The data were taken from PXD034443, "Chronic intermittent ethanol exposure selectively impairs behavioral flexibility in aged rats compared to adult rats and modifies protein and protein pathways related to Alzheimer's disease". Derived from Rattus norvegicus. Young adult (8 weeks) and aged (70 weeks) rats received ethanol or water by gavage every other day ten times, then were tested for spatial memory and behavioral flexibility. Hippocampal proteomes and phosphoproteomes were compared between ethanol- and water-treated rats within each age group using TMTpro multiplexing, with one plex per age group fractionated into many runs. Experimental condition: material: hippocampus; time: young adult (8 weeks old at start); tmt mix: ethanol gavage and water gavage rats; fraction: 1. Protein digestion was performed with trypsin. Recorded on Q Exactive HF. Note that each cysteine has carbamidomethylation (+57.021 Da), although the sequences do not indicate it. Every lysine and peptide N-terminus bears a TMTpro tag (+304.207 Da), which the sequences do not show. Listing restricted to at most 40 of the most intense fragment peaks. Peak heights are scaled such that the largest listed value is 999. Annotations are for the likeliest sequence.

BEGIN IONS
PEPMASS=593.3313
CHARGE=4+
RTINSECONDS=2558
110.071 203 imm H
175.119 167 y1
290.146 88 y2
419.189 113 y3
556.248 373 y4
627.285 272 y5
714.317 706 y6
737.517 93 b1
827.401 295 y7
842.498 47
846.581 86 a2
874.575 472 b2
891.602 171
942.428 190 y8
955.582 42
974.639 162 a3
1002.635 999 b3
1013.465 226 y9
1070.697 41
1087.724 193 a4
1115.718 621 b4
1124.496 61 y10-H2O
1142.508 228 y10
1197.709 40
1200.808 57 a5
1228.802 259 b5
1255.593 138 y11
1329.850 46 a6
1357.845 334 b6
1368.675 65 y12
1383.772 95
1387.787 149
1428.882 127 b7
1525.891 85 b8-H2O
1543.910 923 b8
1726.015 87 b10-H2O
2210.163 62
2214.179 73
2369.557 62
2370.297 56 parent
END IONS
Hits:
- KHQLLEADISAHEDR, 99%
Modified residues: only the fixed ones
Theoretical neutral mass: 2369.2949 Da
Share of listed intensity explained: 91%
Bonds covered: 14 of 14
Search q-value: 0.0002